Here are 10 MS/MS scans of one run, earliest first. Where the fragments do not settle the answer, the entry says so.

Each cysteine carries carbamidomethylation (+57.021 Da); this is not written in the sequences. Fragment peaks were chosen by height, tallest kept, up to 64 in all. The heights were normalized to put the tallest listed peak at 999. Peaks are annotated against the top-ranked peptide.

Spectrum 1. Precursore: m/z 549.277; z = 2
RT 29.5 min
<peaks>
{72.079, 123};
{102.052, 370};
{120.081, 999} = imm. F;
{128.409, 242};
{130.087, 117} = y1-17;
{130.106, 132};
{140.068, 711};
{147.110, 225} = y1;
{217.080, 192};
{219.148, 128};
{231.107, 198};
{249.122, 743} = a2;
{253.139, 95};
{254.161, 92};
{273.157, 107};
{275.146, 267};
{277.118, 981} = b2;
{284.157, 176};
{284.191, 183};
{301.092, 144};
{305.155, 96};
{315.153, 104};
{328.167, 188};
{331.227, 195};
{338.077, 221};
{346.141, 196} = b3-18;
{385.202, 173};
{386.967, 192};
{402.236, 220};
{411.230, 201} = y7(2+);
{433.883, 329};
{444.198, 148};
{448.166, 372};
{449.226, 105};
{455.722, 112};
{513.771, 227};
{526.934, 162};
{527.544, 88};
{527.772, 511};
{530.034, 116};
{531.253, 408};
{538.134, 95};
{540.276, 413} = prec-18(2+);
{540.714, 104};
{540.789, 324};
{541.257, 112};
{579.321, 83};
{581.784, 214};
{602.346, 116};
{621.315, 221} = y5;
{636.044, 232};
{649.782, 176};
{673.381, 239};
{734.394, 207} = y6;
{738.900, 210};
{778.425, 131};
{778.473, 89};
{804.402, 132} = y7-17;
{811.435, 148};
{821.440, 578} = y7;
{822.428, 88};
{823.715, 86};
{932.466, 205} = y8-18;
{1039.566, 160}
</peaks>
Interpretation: FESLTDK[+43.0058]SK
Estimated confidence: very likely
Alternatives: n/a
Calculated monoisotopic mass: 1096.5401 Da
Residues whose order the peaks leave open: F1-E2, T5-S8

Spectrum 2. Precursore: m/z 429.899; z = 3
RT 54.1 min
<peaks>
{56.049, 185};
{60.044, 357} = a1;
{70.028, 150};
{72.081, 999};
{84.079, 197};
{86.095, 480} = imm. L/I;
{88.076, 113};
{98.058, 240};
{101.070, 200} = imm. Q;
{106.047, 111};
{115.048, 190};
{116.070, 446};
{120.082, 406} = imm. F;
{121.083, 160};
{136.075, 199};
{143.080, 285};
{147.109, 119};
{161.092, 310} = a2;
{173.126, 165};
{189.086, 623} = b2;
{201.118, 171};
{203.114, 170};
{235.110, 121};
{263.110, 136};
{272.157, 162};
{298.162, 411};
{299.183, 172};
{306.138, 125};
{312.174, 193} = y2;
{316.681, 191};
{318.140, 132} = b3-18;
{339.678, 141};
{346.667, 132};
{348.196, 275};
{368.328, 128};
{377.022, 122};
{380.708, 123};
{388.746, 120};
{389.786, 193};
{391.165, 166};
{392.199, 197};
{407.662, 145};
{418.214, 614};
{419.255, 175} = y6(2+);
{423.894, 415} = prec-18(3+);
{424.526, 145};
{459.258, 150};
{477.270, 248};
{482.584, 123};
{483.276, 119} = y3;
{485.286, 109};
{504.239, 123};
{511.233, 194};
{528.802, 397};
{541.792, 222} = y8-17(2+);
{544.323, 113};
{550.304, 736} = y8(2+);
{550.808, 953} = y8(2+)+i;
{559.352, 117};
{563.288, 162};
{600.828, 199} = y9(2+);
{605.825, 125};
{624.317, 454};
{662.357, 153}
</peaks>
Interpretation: STFDQLLK[+43.0058]HR
Estimated confidence: very likely
Alternatives: n/a
Calculated monoisotopic mass: 1286.6731 Da
Residues whose order the peaks leave open: F3-D4, Q5-L7, H9-R10

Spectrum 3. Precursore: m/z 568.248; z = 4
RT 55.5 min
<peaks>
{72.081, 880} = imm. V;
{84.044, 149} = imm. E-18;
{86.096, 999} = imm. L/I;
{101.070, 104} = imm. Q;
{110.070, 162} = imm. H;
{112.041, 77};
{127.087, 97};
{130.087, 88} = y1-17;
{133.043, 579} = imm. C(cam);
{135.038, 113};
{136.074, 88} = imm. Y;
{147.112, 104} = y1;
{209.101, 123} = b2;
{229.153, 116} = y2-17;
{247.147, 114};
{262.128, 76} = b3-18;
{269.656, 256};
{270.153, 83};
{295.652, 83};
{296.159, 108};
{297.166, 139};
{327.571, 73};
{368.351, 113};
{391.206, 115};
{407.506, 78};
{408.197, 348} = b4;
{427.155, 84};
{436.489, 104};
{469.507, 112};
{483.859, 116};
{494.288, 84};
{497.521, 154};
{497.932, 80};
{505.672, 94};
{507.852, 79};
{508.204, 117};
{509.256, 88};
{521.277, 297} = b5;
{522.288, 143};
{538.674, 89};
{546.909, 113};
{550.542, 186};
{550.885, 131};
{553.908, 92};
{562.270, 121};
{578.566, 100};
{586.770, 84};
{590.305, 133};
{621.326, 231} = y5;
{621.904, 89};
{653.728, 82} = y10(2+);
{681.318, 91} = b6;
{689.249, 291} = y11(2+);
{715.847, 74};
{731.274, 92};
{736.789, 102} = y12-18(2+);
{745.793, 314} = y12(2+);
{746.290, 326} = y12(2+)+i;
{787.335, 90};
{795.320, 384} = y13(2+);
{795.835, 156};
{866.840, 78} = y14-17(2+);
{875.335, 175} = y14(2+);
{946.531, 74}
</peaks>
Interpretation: HAAQLCVLAEDCDQPDYVK plus a potassium ion in place of a proton (+37.956 Da), site not determined
Estimated confidence: very likely
Alternatives: n/a
Protein: 40S ribosomal protein S12 (L484_013506, W9R0I8)

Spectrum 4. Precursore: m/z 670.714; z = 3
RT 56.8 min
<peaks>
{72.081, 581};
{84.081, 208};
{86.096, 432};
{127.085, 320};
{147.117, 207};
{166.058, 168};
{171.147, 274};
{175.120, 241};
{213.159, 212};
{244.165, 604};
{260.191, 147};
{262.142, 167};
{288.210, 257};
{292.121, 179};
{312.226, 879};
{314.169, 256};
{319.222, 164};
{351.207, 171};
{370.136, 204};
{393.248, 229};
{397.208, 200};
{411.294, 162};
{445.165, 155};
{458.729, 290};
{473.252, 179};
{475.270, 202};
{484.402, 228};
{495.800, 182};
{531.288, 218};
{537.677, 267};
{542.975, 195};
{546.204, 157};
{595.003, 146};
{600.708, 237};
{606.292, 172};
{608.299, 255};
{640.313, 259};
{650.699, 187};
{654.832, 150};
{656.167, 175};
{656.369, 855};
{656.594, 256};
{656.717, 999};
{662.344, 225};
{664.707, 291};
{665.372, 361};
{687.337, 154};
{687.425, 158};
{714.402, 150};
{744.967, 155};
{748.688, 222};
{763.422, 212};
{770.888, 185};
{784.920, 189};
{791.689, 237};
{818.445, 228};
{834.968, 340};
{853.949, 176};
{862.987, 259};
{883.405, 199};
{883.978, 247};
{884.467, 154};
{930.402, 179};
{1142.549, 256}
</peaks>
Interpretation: no confident match

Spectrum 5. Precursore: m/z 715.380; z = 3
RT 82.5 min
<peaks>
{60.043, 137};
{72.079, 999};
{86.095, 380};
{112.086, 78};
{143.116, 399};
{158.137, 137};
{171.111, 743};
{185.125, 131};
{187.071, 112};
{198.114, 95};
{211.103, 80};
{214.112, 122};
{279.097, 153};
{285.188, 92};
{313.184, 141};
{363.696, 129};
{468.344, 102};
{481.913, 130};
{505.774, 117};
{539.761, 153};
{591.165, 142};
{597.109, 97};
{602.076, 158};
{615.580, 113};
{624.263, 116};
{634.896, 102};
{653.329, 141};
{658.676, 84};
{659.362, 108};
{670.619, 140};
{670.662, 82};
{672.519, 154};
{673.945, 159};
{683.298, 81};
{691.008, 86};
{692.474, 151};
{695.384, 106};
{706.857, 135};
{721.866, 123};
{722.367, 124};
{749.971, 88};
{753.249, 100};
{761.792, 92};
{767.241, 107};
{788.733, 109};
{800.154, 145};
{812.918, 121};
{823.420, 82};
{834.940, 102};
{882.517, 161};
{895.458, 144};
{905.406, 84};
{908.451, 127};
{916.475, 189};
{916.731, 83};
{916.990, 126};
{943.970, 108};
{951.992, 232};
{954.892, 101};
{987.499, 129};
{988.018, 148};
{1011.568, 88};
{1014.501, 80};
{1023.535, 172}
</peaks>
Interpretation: no confident match

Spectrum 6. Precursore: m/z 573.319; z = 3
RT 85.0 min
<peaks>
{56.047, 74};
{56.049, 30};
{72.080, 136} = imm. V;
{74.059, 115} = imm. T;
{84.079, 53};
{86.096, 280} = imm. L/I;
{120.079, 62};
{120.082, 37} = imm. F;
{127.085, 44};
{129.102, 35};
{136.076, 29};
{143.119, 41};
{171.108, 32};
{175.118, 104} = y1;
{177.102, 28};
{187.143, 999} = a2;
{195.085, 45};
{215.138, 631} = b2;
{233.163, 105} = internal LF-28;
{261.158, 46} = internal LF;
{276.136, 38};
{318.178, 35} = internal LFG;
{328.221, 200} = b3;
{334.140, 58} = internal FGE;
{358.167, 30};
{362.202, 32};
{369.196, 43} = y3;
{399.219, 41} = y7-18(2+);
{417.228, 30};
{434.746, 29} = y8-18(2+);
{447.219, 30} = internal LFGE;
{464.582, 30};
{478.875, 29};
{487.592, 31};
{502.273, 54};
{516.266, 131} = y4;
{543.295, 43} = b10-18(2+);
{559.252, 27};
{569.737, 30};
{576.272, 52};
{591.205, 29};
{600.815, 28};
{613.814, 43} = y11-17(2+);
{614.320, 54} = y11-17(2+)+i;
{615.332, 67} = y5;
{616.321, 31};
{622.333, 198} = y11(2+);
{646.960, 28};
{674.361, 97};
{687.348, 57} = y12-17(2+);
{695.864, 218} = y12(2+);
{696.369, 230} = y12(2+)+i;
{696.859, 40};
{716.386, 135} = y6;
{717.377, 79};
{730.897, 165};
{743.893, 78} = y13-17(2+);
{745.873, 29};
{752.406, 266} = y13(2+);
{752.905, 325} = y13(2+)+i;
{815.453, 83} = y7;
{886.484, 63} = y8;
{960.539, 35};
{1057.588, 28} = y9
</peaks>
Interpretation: TLLFGEK[+43.0058]AVTVFGHR
Estimated confidence: very likely
Alternatives: n/a
Calculated monoisotopic mass: 1716.9311 Da
Protein: Glyceraldehyde-3-phosphate dehydrogenase (L484_006727, W9RTC6)
Residues whose order the peaks leave open: T1-L2, G5-E6, G13-H14

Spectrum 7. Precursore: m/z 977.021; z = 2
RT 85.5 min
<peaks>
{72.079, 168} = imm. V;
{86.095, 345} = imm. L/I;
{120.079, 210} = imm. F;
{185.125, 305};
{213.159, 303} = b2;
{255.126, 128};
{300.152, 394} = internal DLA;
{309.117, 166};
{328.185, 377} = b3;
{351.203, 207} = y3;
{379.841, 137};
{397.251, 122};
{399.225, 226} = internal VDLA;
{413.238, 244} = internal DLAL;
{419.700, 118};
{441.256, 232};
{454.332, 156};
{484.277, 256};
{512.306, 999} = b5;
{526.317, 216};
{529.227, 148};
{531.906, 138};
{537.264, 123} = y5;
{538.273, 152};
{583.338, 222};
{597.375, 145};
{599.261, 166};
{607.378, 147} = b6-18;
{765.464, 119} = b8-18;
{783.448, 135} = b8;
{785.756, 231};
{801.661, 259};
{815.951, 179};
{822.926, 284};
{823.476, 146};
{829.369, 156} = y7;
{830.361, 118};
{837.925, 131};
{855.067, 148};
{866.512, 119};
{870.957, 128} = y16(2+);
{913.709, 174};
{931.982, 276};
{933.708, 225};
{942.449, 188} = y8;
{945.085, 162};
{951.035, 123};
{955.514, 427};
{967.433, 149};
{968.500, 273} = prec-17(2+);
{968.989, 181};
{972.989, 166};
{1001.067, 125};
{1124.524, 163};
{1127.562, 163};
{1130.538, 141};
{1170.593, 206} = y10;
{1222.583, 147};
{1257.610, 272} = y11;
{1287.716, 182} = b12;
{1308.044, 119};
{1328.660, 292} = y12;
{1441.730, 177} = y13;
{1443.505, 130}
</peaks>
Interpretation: LVDLALASGK[+43.0058]IYEGEGFK
Estimated confidence: very likely
Alternatives: n/a
Calculated monoisotopic mass: 1952.0255 Da
Protein: 2,3-bisphosphoglycerate-independent phosphoglycerate mutase (L484_022764, W9SCE4)
Residues whose order the peaks leave open: L1-V2, L4-A5, G9-K10, G14-E15, G16-K18

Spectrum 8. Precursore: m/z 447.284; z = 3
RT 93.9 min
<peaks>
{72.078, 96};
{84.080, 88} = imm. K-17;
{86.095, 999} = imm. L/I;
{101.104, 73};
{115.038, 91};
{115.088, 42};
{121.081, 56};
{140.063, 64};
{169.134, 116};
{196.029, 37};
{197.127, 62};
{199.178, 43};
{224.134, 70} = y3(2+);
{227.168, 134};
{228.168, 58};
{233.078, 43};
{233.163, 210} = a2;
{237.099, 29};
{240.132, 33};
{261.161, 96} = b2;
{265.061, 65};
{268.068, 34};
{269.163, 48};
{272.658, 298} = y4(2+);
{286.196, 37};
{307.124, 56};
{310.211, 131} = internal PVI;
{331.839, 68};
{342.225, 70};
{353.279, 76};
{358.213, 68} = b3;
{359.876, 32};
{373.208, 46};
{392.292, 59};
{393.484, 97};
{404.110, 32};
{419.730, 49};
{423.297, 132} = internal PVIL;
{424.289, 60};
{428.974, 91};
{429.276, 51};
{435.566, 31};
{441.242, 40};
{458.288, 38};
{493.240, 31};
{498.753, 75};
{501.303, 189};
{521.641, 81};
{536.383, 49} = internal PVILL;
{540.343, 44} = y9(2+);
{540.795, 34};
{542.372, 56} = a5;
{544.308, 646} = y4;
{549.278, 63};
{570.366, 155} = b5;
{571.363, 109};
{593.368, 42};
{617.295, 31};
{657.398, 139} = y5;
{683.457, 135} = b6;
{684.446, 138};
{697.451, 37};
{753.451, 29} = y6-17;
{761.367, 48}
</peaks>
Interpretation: LFPVILLPKEK[+43.0058]
Estimated confidence: likely
Alternatives: LFPVILLPK[+43.0058]EK (long shot)
Positional isomers that this scan does not fully resolve.
Protein: Adenosine kinase (L484_013051, W9SI26)

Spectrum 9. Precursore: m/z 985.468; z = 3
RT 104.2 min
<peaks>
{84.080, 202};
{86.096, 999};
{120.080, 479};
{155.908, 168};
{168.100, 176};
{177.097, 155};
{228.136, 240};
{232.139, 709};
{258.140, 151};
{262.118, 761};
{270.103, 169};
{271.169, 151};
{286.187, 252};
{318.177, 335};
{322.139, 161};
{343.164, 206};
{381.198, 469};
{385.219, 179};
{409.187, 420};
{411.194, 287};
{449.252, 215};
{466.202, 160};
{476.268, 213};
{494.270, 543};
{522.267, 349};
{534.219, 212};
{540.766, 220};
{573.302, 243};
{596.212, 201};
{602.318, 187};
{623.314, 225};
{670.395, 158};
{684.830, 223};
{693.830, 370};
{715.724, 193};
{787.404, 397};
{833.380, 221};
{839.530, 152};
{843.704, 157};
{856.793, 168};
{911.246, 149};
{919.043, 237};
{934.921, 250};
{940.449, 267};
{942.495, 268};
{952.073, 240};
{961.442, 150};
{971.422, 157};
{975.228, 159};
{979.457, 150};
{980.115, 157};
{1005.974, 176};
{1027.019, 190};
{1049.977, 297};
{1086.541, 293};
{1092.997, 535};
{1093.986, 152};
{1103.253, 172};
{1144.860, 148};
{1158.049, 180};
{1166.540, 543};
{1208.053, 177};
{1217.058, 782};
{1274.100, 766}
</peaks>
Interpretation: not identified

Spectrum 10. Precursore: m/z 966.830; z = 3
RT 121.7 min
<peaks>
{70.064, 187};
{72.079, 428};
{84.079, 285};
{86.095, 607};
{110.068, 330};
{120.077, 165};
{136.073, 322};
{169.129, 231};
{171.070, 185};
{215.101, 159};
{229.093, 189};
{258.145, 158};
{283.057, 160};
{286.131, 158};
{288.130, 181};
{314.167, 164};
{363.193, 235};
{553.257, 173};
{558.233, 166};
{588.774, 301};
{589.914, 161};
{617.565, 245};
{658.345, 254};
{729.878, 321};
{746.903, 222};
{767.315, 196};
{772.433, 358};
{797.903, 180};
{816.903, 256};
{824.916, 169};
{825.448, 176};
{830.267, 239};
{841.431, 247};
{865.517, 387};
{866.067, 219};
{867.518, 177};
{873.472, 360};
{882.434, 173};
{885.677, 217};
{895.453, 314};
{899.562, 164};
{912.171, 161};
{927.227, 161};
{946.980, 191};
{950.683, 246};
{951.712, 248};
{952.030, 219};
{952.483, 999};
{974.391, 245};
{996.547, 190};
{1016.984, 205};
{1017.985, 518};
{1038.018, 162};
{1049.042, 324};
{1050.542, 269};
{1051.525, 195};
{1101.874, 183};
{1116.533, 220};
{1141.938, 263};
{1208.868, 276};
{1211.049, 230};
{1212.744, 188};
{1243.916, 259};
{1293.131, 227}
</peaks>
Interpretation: no reliable match

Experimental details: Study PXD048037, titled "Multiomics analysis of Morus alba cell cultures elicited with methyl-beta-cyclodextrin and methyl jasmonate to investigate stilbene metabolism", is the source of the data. The sample analysed here came from Morus alba. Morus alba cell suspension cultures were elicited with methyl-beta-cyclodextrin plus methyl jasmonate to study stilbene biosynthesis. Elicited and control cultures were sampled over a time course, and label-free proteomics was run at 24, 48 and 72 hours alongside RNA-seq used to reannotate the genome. Sample conditions: material: suspension culture cells; extract: total protein, phenol extraction, tryptic digest. Protein cleavage by trypsin. Precursors were fragmented using CID; instrument: 6550 iFunnel Q-TOF LC/MS.